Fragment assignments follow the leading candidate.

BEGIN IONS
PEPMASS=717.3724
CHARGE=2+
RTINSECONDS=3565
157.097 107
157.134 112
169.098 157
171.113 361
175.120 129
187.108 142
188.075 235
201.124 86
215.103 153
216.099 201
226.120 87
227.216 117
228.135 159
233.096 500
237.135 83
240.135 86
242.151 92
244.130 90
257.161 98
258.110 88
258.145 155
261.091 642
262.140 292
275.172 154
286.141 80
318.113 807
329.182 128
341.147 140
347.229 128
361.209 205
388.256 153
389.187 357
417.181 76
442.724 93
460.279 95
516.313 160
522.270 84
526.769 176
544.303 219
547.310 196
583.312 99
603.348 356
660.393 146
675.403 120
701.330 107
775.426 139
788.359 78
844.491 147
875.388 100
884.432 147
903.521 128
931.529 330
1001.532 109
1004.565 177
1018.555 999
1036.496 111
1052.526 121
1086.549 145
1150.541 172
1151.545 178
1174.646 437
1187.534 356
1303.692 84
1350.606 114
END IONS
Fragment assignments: 171.113 b2, 262.140 y2, 361.209 y3, 547.310 y5, 1151.545 y10 13C, 1150.541 y10, 660.393 y6, 1086.549 y10-CH4SO, 775.426 y7, 1036.496 y9, 460.279 y4, 244.130 y2-H2O
Match: VAINNM(+15.99)DLSVVDK (high)
Mods: oxidation on M6; Intensity explained: 17%; Bonds covered: 9 of 12; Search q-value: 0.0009; Organism: Danio rerio

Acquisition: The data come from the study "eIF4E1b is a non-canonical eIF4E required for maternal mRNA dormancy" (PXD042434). Origin (species): Danio rerio. Peptides were produced with trypsin as the protease. Spectra were acquired by HCD fragmentation.